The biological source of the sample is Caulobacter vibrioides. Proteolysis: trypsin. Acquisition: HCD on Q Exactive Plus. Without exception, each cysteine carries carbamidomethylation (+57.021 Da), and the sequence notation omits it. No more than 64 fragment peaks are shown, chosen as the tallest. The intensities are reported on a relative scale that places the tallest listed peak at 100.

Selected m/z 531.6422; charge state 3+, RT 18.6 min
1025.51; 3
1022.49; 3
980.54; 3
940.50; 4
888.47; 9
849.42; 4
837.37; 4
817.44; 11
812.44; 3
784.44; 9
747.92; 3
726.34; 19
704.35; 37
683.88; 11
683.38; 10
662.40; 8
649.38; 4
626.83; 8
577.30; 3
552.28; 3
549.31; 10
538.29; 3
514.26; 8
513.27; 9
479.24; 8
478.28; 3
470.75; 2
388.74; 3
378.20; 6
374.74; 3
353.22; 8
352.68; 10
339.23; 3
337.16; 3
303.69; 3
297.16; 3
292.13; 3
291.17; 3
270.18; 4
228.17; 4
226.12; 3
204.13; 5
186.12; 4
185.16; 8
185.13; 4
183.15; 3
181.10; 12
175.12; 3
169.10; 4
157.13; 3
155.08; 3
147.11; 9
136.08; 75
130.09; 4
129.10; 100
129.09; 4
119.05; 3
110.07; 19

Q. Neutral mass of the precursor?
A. By the relation M = (m/z − 1.00728) × 3, M is 1591.905 Da.

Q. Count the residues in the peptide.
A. 16 residues.

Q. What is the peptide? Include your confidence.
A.
#1 VKLVGAHALPQTSSGK - 0.99

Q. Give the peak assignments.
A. H immonium = 110.07; y1-H2O = 129.10; y1-NH3 = 130.09; y1 = 147.11; y2-H2O = 186.12; y2 = 204.13; b2 = 228.17; int. LVG = 270.18; y3 = 291.17; int. GAHA = 337.16; y7++ = 352.68; b7++ = 353.22; y4 = 378.20; b8++ = 388.74; y5 = 479.24; y10++ = 513.27; y12++ = 577.30; y13++ = 626.83; y14++ = 683.38; y14++ isotope = 683.88; y7 = 704.35; y8 = 817.44; y9 = 888.47
Further peaks fit a co-eluting peptide: YQGIRPAPGYPAQPDHTEK/4 at m/z 532.02, with b2 = 292.13; y4 = 514.26; y6 = 726.34; b9 = 940.50; y9 = 1022.49